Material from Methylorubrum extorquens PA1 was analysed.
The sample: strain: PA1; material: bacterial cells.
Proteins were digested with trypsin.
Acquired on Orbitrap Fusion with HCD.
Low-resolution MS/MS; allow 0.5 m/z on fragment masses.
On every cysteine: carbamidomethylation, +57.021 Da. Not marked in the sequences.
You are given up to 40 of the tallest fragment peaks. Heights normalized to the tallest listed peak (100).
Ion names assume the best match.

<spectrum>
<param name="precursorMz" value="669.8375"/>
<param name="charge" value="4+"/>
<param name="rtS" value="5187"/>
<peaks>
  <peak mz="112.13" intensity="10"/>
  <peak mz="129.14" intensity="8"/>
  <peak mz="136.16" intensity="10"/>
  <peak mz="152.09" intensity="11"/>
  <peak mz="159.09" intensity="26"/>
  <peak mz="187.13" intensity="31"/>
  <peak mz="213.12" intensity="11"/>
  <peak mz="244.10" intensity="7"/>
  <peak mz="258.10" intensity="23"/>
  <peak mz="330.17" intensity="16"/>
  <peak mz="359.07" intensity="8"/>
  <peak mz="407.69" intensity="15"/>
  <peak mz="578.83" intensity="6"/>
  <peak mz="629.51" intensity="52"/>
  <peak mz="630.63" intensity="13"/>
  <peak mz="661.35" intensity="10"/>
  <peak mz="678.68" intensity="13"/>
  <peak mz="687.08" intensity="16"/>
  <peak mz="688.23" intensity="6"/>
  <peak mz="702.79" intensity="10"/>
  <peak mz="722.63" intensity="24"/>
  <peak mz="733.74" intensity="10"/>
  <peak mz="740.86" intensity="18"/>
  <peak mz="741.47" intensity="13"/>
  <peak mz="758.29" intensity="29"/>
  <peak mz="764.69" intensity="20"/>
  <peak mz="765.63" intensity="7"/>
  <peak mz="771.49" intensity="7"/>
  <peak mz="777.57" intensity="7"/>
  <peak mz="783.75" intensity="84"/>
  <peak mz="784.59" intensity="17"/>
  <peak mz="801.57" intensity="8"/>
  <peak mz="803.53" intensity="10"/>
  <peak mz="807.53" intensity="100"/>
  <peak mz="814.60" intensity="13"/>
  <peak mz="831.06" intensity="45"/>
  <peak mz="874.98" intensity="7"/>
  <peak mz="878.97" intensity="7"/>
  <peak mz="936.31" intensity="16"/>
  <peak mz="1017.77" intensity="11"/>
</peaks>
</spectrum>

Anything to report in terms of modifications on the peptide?
No modifications to list.

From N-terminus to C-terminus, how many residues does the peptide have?
Residue count: 27.

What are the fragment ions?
{"359.07": "y3", "814.60": "y7", "578.83": "y11++", "629.51": "y12++", "687.08": "y13++", "722.63": "y14++", "758.29": "y15++", "878.97": "y17++", "936.31": "y18++", "1017.77": "y19++", "702.79": "y20+++", "740.86": "y21+++", "764.69": "y22+++", "783.75": "y23+++", "807.53": "y24+++", "831.06": "y25+++", "187.13": "b2", "258.10": "b3", "777.57": "y23-H2O+++", "159.09": "a2", "136.16": "Imm-Y"}

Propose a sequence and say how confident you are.
DAAAGADAYDKLAADTGIGDALRDLAR (confidence 99%)

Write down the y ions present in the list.
y3, y7, y11, y12, y13, y14, y15, y17, y18, y19, y20, y21, y22, y23, y24 and y25.

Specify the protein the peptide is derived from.
Tetratricopeptide repeat protein (KEC54_22720, A0AAX3WFA1), residues 109 to 135 (other genes whose proteins hold it: 1).